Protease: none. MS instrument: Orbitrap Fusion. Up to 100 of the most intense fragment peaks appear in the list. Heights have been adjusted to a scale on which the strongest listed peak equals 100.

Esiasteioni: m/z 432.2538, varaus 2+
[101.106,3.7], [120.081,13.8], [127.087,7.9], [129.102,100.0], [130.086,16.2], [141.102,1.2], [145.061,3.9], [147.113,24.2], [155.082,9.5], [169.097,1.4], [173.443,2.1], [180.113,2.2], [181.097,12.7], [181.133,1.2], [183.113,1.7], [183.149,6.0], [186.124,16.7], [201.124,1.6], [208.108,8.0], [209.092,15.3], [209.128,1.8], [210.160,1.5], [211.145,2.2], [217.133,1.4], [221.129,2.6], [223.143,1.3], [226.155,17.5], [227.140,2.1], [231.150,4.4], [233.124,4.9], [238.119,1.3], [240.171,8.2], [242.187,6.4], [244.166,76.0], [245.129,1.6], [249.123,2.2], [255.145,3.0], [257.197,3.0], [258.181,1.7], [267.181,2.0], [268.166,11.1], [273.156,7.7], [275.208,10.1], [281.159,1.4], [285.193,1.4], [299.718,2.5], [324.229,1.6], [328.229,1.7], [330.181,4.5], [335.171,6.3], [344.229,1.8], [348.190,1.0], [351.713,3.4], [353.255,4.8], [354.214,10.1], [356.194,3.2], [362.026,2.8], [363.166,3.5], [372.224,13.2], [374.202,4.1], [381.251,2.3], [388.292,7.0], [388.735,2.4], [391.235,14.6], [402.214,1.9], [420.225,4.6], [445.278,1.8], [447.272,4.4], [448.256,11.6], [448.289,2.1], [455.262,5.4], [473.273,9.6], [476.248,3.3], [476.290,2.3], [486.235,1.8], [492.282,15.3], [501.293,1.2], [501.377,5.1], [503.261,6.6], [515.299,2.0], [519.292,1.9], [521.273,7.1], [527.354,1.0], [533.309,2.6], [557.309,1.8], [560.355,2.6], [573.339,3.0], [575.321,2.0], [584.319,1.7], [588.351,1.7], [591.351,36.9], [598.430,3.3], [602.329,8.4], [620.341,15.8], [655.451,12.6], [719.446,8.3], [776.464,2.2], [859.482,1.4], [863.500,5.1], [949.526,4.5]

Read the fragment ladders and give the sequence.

Precursor m/z 432.2538, charge 2+, neutral mass 862.493 Da.

From the C-terminus, the y series, with water plus one proton (19.018) as its origin:
y1 147.113: +128.095 = K
y2 244.166: +97.053 = P
y3 391.235: +147.069 = F
y4 492.282: +101.047 = T
y5 591.351: +99.069 = V
y6 719.446: +128.095 = K
y7 776.464: +57.018 = G
From the last y ion to the intact peptide (MH+): 87.04 = S

b fragments, read from the N-terminus, starting with one proton (1.007):
b2 145.061: +144.054 = a gap consistent with G + S
b3 273.156: +128.095 = K
b4 372.224: +99.068 = V
b5 473.273: +101.049 = T
b6 620.341: +147.068 = F
Whole peptide (MH+, less water) minus the last b ion: 225.15 = a gap consistent with K + P

SGKVTFPK is the matched peptide, and its calculated mass is 862.491 Da.

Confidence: near certain
Assigned peaks:
  147.113 y1
  244.166 y2
  391.235 y3
  492.282 y4
  591.351 y5
  719.446 y6
  776.464 y7
  388.735 y7^2+
  145.061 b2
  273.156 b3
  372.224 b4
  473.273 b5
  620.341 b6
  129.102 y1-H2O
  130.086 y1-NH3
  226.155 y2-H2O
  227.140 y2-NH3
  573.339 y5-H2O
  351.713 y6-NH3^2+
  255.145 b3-H2O
  354.214 b4-H2O
  455.262 b5-H2O
  602.329 b6-H2O
  344.229 a4
  445.278 a5
  863.500 precursor
  183.113 internal VT-H2O
  186.124 internal GK
  201.124 internal VT
  217.133 internal FP-CO
  221.129 internal TF-CO
  245.129 internal FP
  249.123 internal TF
  285.193 internal GKV
  330.181 internal VTF-H2O
  348.190 internal VTF
  476.290 internal KVTF
  101.106 imm K
  120.081 imm F